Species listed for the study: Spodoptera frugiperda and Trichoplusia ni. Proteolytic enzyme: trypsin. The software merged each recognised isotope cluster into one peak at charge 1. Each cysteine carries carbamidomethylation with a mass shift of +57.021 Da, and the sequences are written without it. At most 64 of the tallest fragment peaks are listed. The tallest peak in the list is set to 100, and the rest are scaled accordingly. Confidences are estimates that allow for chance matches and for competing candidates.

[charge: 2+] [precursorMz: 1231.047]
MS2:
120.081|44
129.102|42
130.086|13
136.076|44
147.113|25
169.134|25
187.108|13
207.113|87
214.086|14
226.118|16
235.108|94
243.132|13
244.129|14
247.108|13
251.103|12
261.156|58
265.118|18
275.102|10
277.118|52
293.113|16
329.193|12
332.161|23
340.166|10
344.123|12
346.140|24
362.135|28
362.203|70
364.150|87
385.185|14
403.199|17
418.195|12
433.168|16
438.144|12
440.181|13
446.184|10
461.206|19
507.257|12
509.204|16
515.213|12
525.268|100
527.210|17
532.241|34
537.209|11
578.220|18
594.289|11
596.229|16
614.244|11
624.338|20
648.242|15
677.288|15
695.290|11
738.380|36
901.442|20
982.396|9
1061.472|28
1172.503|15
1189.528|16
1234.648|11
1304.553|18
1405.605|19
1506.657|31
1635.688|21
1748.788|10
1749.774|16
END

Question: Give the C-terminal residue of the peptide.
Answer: K, that is, lysine.

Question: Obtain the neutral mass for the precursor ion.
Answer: Take the m/z, subtract 1.00728, multiply what remains by 2, and you get 2460.079 Da.

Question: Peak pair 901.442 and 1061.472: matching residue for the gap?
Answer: Here the gap is 160.030, a match for cysteine (C) with carbamidomethylation with its residue mass of 160.031.

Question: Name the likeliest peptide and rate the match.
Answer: SFEYSVLETTDQCYNVYTNK (confidence 99%)

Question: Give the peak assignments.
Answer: {"imm F": 120.081, "y1-H2O": 129.102, "y1-NH3": 130.086, "imm Y": 136.076, "y1": 147.113, "int. SV": 187.108, "a2": 207.113, "b2": 235.108, "int. LE": 243.132, "y2-NH3": 244.129, "int. YT-H2O": 247.108, "int. YS": 251.103, "y2": 261.156, "int. YT": 265.118, "int. EY-H2O": 275.102, "int. FE": 277.118, "int. EY": 293.113, "b3-H2O": 346.140, "y3": 362.203, "b3": 364.150, "int. CYN": 438.144, "int. FEY": 440.181, "y4-H2O": 507.257, "b4-H2O": 509.204, "y4": 525.268, "b4": 527.210, "int. CYNV": 537.209, "b5-H2O": 596.229, "b5": 614.244, "y5": 624.338, "y6": 738.380, "y7": 901.442, "y8": 1061.472, "y9-NH3": 1172.503, "y9": 1189.528, "y10": 1304.553, "y11": 1405.605, "y12": 1506.657, "y13": 1635.688, "y14": 1748.788}

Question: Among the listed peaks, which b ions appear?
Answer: b2, b3, b4 and b5.

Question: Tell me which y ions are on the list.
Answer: y1, y2, y3, y4, y5, y6, y7, y8, y9, y10, y11, y12, y13 and y14.

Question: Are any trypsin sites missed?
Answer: Zero missed sites.